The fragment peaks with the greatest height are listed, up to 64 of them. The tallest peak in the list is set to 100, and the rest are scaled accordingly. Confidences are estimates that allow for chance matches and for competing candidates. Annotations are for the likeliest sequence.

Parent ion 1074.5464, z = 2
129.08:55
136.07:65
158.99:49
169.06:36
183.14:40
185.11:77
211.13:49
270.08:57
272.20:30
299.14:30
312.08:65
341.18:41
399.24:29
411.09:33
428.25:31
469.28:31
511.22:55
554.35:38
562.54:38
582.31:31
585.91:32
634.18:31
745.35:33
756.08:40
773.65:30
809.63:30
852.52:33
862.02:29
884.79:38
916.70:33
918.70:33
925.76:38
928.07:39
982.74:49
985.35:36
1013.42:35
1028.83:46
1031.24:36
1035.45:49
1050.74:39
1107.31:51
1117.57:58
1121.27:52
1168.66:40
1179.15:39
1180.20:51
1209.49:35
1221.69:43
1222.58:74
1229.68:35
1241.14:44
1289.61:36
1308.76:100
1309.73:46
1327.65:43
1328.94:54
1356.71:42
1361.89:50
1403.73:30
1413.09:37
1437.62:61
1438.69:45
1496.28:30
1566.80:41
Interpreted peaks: {"y7": 773.65, "y9 +FD": 1035.45, "y11 +GE": 1221.69, "y12 +S": 1308.76, "y13 +E": 1437.62, "y14 +E": 1566.80, "b4": 341.18, "b6 +GA": 469.28, "b7 +L": 582.31, "a2": 185.11, "y12+i": 1309.73, "y13+i": 1438.69}
Possible identities:
1. VLAGGALEESGEFDDLVSALR [high]
Elemental formula: C93H150N24O34
Error: +1.7 ppm
Explained intensity: 22%
Backbone bonds with an ion: 8 of 20
Protein: Disheveled-associated activator of morphogenesis 2 (Daam2, Q80U19)
Position in protein: 1058-1078
Organism: Mus musculus
Measured neutral mass: 2147.078 Da
Order not fixed by the main ion series: V1-G4, G5-A6, G11-E12, F13-D14, D15-R21

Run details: The sample was obtained from Mus musculus. The study seeks binding partners of the synaptic protein CTNND2 (delta-catenin) in developing synapses. Synaptic membrane fractions from postnatal day 15 mouse brains were immunoprecipitated with an anti-CTNND2 antibody or control rabbit IgG, and the bound proteins were identified by LC-MS/MS. The proteins had been digested by trypsin. Instrument: Orbitrap Fusion, HCD. Fragment masses are of low resolution, good to about 0.5 m/z.